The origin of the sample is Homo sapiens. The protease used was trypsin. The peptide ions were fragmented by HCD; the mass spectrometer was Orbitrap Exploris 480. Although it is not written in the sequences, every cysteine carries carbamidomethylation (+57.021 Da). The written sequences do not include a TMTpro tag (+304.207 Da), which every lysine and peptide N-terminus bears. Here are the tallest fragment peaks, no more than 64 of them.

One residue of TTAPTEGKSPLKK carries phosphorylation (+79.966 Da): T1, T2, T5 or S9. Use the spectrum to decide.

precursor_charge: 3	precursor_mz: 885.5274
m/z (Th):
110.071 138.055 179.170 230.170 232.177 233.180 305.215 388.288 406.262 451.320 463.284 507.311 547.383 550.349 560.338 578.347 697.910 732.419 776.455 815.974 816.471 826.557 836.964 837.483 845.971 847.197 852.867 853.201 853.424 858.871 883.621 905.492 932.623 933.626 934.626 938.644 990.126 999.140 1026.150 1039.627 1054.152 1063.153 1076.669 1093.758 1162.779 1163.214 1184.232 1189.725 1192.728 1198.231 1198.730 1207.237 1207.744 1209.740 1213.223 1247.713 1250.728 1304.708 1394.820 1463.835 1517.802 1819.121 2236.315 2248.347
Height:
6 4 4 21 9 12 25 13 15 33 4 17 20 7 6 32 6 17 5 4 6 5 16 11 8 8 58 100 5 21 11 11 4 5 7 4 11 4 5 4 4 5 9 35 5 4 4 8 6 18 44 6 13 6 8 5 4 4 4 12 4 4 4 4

S9 is the site: TTAPTEGKS[Phospho]PLKK. The modification must be on S9, not on T5, to fit b8^2+ at 697.910, b5 at 776.455 and b6 at 905.492. Take b2 at 507.311, b3 at 578.347 and b6 at 905.492: this evidence fits S9 and not T2. Localization to S9 is in line with b1 at 406.262, b2 at 507.311 and b3 at 578.347; localization to T1 is not.

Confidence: 0.99
Identified fragments: 305.215: intact tag, 406.262: b1, 451.320: y1, 507.311: b2, 547.383: y4^2+, 550.349: a3, 560.338: b3-18, 578.347: b3, 697.910: b8^2+, 732.419: b9-98^2+, 776.455: b5, 826.557: y7-98^2+, 837.483: b11-98^2+, 852.867: precursor-98^3+, 853.201: precursor-98^3+ isotope, 883.621: y2, 905.492: b6, 990.126: y10-98^2+, 1093.758: y4, 1162.779: y5-98, 1394.820: b8, 1463.835: b9-98